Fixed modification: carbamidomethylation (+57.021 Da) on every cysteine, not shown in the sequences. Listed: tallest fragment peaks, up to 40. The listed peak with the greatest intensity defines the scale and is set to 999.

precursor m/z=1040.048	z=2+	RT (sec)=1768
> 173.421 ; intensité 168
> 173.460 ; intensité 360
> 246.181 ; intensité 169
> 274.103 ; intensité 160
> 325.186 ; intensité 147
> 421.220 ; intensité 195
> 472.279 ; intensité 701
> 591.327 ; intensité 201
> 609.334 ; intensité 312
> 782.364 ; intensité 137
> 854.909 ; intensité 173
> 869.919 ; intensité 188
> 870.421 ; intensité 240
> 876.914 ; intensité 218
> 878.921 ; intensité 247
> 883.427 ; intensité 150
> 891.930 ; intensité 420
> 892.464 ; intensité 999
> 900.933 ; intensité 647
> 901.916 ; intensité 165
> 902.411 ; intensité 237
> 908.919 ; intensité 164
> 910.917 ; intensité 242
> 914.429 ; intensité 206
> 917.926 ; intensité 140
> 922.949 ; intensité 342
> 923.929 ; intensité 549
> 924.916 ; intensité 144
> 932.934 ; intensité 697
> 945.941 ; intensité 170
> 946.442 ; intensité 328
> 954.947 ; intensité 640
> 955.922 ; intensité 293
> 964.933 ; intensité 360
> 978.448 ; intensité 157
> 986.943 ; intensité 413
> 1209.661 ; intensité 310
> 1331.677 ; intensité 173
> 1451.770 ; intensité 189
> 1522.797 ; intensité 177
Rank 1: AVGDTLANQGLFPSVHPEVK - fairly confident
Molecular formula: C93H147N25O29
Calculated monoisotopic mass: 2078.0797 Da
Intensity explained: 19%
Bond coverage: 6 of 19
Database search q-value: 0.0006
Organism: Fusobacterium nucleatum
Precursor neutral mass: 2078.081 Da
Residues the ladder does not order: A1-L6, N8-Q9, G10-V15, P17-E18, V19-K20
Annotated peaks: 246.18 [y2], 472.28 [y4], 591.33 [y5-18], 609.33 [y5], 870.42 [b9], 1209.66 [y11], 1451.77 [y13], 1522.80 [y14]

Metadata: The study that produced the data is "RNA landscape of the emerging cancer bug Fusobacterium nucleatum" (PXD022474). Species sampled: Fusobacterium nucleatum subsp. nucleatum ATCC 23726. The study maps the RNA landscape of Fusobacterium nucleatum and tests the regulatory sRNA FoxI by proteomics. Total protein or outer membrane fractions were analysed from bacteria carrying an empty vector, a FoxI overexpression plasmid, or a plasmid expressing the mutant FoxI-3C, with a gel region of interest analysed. Sample conditions: strain: ATCC 23726. The sample was digested using trypsin. Measured on Orbitrap Fusion (HCD).